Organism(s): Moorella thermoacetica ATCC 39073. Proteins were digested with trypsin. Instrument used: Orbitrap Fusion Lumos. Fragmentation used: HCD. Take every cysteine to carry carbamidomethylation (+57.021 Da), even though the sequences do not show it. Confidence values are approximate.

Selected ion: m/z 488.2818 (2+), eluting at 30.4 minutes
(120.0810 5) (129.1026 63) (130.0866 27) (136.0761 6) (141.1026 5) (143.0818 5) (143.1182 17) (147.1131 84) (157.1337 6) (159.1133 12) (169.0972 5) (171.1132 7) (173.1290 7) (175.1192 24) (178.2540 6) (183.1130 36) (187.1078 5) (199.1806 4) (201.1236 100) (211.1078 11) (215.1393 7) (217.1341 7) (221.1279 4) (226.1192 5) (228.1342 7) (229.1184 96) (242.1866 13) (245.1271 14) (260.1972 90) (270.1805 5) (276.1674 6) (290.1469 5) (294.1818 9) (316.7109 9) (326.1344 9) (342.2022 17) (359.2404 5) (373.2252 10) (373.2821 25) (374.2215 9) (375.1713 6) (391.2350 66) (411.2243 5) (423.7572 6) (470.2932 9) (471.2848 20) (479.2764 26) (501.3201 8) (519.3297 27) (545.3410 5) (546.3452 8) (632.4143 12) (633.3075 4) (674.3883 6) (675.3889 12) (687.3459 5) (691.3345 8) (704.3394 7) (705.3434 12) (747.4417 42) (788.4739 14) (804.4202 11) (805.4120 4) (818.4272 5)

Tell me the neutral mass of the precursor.
974.549 Da = 2 × (m/z − 1.00728).

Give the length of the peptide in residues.
8 residues long.

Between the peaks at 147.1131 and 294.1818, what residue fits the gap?
Here the gap is 147.0687, a match for phenylalanine (F) with its residue mass of 147.0684.

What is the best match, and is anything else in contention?
1) EVDIKPFK (confidence 0.99)

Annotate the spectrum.
a2 201.12
b2 229.12
y1 147.11
y3 391.24
y1-H2O 129.10
y6 747.44
y4 519.33
y1-NH3 130.09
parent-H2O++ 479.28
internal-PF 245.13
internal-IK 242.19
y5 632.41
b2-H2O 211.11
y3-H2O 373.23
y5++ 316.71
y2 294.18
b3-H2O 326.13
y6++ 374.22
y4-H2O 501.32
internal-PF-CO 217.13
y7++ 423.76
immonium F 120.08